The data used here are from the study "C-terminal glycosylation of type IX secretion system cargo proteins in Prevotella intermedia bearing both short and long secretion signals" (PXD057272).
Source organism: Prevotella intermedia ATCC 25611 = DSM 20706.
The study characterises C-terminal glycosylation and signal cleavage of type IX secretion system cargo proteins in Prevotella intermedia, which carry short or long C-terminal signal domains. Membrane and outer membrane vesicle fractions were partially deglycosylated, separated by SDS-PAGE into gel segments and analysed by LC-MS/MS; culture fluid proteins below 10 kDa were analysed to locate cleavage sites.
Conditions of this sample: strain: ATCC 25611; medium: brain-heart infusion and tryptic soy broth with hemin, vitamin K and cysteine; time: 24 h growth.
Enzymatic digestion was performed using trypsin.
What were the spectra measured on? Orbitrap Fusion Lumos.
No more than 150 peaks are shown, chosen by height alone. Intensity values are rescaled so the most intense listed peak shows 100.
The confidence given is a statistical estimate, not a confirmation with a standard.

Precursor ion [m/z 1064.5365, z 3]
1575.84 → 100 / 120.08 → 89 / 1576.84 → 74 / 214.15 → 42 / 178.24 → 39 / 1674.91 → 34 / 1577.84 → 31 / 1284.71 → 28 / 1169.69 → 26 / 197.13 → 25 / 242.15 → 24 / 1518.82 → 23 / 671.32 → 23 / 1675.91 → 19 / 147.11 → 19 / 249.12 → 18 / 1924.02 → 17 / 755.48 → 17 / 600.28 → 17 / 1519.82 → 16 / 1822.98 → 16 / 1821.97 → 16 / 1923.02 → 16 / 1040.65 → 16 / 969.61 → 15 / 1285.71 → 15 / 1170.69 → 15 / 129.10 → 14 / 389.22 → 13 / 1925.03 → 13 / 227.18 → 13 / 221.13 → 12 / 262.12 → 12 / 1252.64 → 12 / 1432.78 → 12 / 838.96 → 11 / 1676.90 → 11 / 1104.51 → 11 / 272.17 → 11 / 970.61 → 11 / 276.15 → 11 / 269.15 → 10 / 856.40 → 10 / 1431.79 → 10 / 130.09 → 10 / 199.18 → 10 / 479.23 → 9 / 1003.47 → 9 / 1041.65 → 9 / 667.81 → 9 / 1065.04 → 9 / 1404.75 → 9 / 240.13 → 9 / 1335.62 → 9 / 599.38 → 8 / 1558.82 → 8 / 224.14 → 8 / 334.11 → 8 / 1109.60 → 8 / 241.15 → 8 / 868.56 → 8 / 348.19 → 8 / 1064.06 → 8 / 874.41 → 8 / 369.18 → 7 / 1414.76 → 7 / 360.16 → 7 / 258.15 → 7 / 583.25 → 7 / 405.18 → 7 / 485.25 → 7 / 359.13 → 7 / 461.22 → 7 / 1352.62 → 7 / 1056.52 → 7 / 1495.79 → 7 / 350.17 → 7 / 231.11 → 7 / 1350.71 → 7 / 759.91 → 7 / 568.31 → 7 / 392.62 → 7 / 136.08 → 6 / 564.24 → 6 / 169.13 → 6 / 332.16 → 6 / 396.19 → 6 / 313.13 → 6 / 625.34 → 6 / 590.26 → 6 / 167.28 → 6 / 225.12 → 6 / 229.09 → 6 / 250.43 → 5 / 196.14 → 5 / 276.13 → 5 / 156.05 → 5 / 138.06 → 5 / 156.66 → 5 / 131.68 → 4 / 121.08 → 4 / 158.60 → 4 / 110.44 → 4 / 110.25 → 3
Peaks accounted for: y1 +K = 147.11, y2 +E = 276.15, y5 +PLI = 599.38, y6 +R = 755.48, y7 +I = 868.56, y8 +T = 969.61, y9 +A = 1040.65, y10 +E = 1169.69, y11 +D = 1284.71, y12 +F = 1431.79, y13 +S = 1518.82, y13 2+ = 759.91, y14 +G = 1575.84, y15 +V = 1674.91, y16 +F = 1821.97, y17 +T = 1923.02, y22 2+ = 1252.64, b2 +QL = 242.15, b3 +F = 389.22, b8 = 874.41, y1-H2O = 129.10, y1-NH3 = 130.09, y2-H2O = 258.15, y12-NH3 = 1414.76, y14-NH3 = 1558.82, b2-H2O = 224.14, b2-NH3 = 225.12, b4-H2O = 485.25, b5-NH3 = 600.28, b6-NH3 = 671.32, b8-H2O = 856.40, b9-H2O = 1003.47, b10-H2O = 1104.51, b12-H2O = 1352.62, a2 = 214.15, internal LI-CO = 199.18, internal FT-CO = 221.13, internal LI = 227.18, internal NN = 229.09, internal FT-H2O = 231.11, internal FT = 249.12, internal FN = 262.12, internal TFT-H2O = 332.16, internal TFV = 348.19, internal TFT = 350.17, internal FTF = 396.19, internal AGEF = 405.18, imm F = 120.08, imm F isotope = 121.08, y8 isotope = 970.61, y9 isotope = 1041.65, y10 isotope = 1170.69, y11 isotope = 1285.71, y13 isotope = 1519.82, y14 isotope = 1576.84, y14 2nd isotope = 1577.84, y15 isotope = 1675.91, y15 2nd isotope = 1676.90, y16 isotope = 1822.98, y17 isotope = 1924.02, y17 2nd isotope = 1925.03
Best match: QLFNNAGEFTFTFVGSFDEATIRPLIEK
Conf.: firm
Mods: none; Formula: C148H219N35O44; Share of listed intensity explained: 75%; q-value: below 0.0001; Observed mass: 3190.588 Da; Residues the ladder does not order: Q1-L2, N4-A6, G7-E8, F9-F11, P24-I26